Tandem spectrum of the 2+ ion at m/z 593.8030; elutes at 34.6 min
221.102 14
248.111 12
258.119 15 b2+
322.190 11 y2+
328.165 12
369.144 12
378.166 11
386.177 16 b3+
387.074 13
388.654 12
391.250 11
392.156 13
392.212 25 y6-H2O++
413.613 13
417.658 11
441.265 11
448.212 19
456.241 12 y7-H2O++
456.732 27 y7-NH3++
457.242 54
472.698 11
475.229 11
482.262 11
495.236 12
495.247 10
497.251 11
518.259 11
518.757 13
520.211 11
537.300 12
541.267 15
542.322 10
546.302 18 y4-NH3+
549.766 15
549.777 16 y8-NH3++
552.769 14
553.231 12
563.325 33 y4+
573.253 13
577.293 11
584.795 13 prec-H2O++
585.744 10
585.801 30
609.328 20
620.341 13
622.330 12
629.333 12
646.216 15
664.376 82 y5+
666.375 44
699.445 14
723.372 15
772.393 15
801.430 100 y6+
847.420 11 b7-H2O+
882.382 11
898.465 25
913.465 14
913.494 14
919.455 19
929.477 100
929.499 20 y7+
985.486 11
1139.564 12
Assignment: AWQHTQLFR
ID confidence: firm, 98%
Modified residues: none
Molecular formula: C55H79N17O13
Calculated mass: 1185.6043 Da
Error: -10.8 ppm
Share of listed intensity explained: 32%
Bond coverage: 5 of 8
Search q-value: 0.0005
Peptide ends: one end was not made by the enzyme
Order not fixed by the main ion series: A1-W2, Q6-L7, F8-R9

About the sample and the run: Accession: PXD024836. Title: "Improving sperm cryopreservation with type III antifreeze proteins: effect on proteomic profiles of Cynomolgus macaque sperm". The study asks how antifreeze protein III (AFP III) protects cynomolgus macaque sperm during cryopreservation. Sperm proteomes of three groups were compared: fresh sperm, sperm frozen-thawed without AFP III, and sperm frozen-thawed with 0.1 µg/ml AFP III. Conditions of this sample: organism: Macaca fascicularis; material: sperm. The protease used was trypsin. The instrument in this experiment was timsTOF Pro.